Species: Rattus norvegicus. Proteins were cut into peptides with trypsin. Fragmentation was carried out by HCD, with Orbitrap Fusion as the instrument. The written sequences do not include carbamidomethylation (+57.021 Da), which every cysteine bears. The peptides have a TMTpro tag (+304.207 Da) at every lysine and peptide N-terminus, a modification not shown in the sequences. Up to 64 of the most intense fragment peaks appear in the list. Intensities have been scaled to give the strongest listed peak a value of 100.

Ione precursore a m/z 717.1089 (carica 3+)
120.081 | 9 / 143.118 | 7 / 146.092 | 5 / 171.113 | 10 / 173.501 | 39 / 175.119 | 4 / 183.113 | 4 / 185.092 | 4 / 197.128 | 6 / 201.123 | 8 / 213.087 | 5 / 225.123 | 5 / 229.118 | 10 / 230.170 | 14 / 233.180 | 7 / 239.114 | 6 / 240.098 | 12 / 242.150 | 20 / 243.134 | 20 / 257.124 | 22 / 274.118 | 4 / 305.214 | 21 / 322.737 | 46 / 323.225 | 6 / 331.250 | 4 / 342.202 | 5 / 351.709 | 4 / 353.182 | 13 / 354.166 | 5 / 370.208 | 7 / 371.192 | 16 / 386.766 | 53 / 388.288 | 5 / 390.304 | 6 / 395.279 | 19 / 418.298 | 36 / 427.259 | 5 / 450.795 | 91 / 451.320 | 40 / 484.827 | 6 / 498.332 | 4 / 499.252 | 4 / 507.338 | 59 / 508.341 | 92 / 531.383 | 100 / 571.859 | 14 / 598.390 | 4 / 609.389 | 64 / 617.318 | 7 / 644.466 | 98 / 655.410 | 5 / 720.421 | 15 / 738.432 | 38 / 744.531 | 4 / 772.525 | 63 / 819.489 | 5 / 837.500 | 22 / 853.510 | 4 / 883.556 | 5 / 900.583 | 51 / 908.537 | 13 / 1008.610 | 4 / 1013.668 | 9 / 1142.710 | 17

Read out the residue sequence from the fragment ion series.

For the precursor at m/z 717.1089 in charge state 3+, the neutral mass is 2148.305 Da.

The y ions, taken from the C-terminus, build up from water plus a proton (19.018):
y1 451.320: +432.302 = K(+304.21)
y2 508.341: +57.021 = G
y3 609.389: +101.048 = T
y4 738.432: +129.043 = E
y5 837.500: +99.068 = V
y6 908.537: +71.037 = A
Last y ion to whole peptide (MH+): 1240.78 = a gap, not read here

b ladder as read from the N-terminus, with a proton (1.007) as the base:
b1 418.298: +417.291 = L/I with the terminal +304.21
b2 531.383: +113.085 = L/I
b3 644.466: +113.083 = L/I
b4 772.525: +128.059 = Q
b5 900.583: +128.058 = Q
b6 1013.668: +113.085 = L/I
b7 1142.710: +129.042 = E

Joining the ladders at b 1142.710 and y 908.537: 99.07 = V

The peptide that matches is LLLQQLEVAVETGK, with a calculated mass of 2148.302 Da. Telling L from I takes more than these masses.

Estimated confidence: high, 99%
Matched peaks: 143.118 internal VA-CO, 171.113 internal VA, 201.123 internal EV-CO, 225.123 internal LE-H2O, 229.118 internal EV, 242.150 internal LQ, 243.134 internal LE, 257.124 internal QQ, 305.214 whole tag, 342.202 internal LEV, 353.182 internal QLE-H2O, 370.208 internal LQQ, 371.192 internal QLE, 390.304 a1, 418.298 b1, 451.320 y1, 499.252 internal QQLE, 508.341 y2, 531.383 b2, 609.389 y3, 644.466 b3, 720.421 y4-H2O, 738.432 y4, 744.531 a4, 772.525 b4, 819.489 y5-H2O, 837.500 y5, 883.556 b5-NH3, 900.583 b5, 908.537 y6, 1013.668 b6, 1142.710 b7